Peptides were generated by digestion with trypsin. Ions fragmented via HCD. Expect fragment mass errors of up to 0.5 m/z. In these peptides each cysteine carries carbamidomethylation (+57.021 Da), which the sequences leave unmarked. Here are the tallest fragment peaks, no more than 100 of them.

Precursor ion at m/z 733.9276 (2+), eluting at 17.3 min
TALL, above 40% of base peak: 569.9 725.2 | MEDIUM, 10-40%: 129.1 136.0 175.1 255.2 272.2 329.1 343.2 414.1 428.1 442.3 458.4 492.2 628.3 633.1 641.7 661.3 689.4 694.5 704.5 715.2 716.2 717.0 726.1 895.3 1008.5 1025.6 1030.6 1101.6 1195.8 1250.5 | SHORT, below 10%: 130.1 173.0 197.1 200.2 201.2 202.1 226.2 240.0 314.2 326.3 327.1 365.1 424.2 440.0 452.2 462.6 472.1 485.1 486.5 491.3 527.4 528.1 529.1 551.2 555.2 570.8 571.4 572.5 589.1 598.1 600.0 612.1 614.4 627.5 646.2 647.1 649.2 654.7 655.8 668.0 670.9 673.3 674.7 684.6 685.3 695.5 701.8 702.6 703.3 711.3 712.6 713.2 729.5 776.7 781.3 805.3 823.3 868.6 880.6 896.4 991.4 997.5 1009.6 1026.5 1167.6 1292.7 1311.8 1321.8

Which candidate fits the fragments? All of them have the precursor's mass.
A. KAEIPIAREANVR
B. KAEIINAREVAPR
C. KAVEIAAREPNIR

KAEIINAREVAPR, option B. Matched fragment ions of the b and y series: 11 for A, 15 for B and 8 for C.

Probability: 0.99
Fragment annotation:
175.1,y_1
200.2,b_2
255.2,y_2-NH3
272.2,y_2
329.1,b_3
343.2,y_3
442.3,y_4 or b_4
527.4,a_5
555.2,b_5
569.9,y_10²⁺
571.4,y_5
725.2,p-H2O²⁺
868.6,a_8
1008.5,b_9-NH3
1009.6,b_9-NH3 isotope
1025.6,y_9 or b_9
1195.8,b_11
1292.7,b_12
1321.8,y_12-NH3